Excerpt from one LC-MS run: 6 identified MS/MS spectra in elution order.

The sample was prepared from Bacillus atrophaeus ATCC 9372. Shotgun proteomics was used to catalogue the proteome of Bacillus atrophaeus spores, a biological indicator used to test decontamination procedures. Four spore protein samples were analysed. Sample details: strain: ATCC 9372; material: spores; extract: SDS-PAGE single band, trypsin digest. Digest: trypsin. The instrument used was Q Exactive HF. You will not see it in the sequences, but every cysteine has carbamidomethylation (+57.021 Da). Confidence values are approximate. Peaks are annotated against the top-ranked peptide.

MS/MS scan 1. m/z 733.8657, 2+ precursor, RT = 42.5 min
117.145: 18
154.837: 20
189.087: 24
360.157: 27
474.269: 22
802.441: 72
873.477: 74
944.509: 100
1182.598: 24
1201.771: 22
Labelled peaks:
y4	474.269
y7	802.441
y8	873.477
y9	944.509
b2	189.087
b4	360.157
Proposed peptides:
1) TSGNYAASLQAQQK, 0.90

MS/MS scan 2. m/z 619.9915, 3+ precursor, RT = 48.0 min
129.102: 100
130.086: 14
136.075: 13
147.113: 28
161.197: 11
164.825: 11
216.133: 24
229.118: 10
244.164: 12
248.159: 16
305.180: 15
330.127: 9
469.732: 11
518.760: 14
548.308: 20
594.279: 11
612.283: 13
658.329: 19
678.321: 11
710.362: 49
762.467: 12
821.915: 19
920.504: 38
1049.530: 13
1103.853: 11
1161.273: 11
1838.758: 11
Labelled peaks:
y1	147.113
y2	248.159
y3	305.180
y6	710.362
y8	920.504
y11^2	658.329
y14^2	821.915
b2	216.133
b8^2	469.732
y1-H2O	129.102
y1-NH3	130.086
int EV	229.118
Y immonium	136.075
Proposed peptides:
1) SKEVVHEEPIYIEGTK, 0.90

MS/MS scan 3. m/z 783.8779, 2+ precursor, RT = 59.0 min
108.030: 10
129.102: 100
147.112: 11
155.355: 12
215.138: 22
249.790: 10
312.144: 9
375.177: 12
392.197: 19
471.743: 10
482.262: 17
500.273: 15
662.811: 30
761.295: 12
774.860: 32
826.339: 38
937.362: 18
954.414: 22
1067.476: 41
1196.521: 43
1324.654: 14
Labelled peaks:
y1	147.112
y3	392.197
y7	826.339
y8	954.414
y9	1067.476
y10	1196.521
y11^2	662.811
b4	500.273
y1-H2O	129.102
y3-NH3	375.177
y8-NH3	937.362
b4-H2O	482.262
a2	215.138
p-H2O^2	774.860
Proposed peptides:
1) ELKEIQSSMENMK, 0.99

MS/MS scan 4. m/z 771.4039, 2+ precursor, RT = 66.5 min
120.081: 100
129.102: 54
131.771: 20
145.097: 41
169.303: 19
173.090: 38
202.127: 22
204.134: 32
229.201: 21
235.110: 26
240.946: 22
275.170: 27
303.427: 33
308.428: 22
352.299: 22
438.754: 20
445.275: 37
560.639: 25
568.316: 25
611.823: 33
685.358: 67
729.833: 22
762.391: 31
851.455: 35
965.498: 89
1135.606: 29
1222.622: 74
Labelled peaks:
y2	204.134
y3	275.170
y5	445.275
y8	851.455
y9	965.498
y11	1135.606
y11^2	568.316
y12	1222.622
y12^2	611.823
y13^2	685.358
b2	173.090
y1-H2O	129.102
a2	145.097
p-H2O^2	762.391
F immonium	120.081
Proposed peptides:
1) TAFSGINYKDGLAGK, 0.99

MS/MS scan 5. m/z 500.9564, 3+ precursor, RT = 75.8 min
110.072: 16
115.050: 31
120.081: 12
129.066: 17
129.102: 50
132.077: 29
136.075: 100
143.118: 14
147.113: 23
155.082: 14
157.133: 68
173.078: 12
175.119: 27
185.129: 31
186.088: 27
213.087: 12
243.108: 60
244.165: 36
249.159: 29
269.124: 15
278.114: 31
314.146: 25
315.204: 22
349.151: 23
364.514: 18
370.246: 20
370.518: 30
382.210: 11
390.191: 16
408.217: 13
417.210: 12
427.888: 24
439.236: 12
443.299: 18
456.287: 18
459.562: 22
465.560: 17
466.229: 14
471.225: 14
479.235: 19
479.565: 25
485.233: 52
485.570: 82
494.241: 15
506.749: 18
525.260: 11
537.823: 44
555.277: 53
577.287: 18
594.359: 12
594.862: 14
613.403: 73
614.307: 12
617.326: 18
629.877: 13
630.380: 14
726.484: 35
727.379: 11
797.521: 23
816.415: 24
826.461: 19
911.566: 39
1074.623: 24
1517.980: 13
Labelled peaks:
y1	147.113
y2	244.165
y3	315.204
y4	443.299
y6	613.403
y7	726.484
y8	797.521
y9	911.566
y9^2	456.287
y10	1074.623
y10^2	537.823
y11^2	594.359
y12^2	629.877
b2	115.050
b3	243.108
b4	314.146
y1-H2O	129.102
int YNA	349.151
int GLKA	370.246
Y immonium	136.075
y11^2+i	594.862
y12^2+i	630.380
Proposed peptides:
1) GGQAIYNALGLKAPK, 0.99

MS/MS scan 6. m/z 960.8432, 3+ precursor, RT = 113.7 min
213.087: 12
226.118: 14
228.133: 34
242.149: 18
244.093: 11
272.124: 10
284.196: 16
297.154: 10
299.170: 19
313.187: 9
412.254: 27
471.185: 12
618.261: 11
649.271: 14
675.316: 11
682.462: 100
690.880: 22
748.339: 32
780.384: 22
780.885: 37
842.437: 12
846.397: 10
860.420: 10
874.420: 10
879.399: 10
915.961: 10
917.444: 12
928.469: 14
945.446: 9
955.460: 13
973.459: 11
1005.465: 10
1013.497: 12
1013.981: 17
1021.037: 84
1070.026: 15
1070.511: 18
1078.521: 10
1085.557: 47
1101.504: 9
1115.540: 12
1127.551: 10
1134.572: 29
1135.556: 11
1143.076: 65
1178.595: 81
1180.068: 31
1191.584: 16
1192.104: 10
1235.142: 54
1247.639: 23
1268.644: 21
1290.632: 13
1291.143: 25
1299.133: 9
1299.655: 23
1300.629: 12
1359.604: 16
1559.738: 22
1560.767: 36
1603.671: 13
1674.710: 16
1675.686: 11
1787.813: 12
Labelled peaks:
y6	682.462
y12^2	690.880
y15^2	842.437
y16^2	915.961
y18^2	1021.037
y19^2	1085.557
y20^2	1143.076
y21^2	1178.595
y22^2	1235.142
b3	284.196
b4	412.254
y20-NH3^2	1134.572
y23-NH3^2	1290.632
int DP	213.087
int VQ	228.133
int QL	242.149
int AVQ	299.170
int QLA	313.187
y23-NH3^2+i	1291.143
Proposed peptides:
1) IAVQLADEPIFTSDNPRSEDPLAILR, 0.90